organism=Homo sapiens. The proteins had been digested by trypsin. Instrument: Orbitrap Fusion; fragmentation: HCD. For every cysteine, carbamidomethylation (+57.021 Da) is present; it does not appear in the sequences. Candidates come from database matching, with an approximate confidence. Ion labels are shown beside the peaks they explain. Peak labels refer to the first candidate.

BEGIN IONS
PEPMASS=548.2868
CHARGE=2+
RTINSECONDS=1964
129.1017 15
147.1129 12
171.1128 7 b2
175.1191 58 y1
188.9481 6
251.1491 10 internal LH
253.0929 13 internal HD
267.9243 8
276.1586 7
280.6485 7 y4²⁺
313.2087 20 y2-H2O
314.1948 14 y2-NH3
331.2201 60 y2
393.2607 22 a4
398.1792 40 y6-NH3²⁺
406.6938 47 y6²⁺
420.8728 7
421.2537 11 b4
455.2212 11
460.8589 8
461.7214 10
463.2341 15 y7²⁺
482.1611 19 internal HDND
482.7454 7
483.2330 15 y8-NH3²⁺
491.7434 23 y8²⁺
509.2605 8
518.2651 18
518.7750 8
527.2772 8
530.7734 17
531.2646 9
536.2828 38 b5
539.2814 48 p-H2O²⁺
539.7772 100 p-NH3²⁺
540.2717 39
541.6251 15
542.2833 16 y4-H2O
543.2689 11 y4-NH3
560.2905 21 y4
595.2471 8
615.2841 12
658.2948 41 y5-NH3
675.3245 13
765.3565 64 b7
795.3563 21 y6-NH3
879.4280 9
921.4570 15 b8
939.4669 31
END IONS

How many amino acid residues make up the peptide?
9 residues.

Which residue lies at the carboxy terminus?
R, that is, arginine.

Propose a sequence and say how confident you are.
#1 LGLHDNDRR: very high, 99%

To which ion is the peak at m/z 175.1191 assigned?
The peak at m/z 175.1191 belongs to y1, i.e. the last residue (R), charge 1+.

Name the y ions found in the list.
y1, y2, y4, y6, y7 and y8.

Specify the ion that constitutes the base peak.
The peak at m/z 539.7772 is p-NH3²⁺: the whole peptide after loss of ammonia.